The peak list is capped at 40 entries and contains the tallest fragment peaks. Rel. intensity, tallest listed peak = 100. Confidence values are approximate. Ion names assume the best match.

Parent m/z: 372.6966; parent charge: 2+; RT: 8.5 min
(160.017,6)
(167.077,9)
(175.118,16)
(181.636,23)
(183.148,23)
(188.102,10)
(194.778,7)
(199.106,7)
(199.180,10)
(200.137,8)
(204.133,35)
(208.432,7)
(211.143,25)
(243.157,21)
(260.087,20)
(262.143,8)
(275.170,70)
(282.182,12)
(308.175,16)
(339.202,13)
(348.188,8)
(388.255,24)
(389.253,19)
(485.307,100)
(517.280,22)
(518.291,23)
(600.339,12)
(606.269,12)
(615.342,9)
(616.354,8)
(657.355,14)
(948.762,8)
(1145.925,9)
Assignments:
204.133  y2 +GK
275.170  y3 +A
388.255  y4 +L
485.307  y5 +P
243.157  y5^2
600.339  y6 +D
657.355  y7 +G
260.087  b3 +SGD
183.148  int PL-CO
211.143  int PL
282.182  int PLA
339.202  int PLAG
Possible peptides: {"SGDPLAGK": 0.99}
Molecular formula: C31H53N9O12
Matched intensity: 60%
Bond coverage: 6 of 7
Neutral mass: 743.379 Da

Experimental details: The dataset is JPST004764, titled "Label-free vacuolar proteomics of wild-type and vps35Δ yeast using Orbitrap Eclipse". organism=Saccharomyces cerevisiae. The study asks which proteins, especially retromer cargoes, accumulate in the vacuole when the retromer subunit Vps35 is missing. Vacuoles were isolated from wild-type and vps35 deletion budding yeast grown to stationary phase and compared by label-free proteomics. Recorded for this sample: strain: BY4741; material: isolated vacuoles; genotype: vps35 deletion; time: stationary phase. Cleaved with trypsin. Fragmentation: HCD; instrument: Orbitrap Eclipse.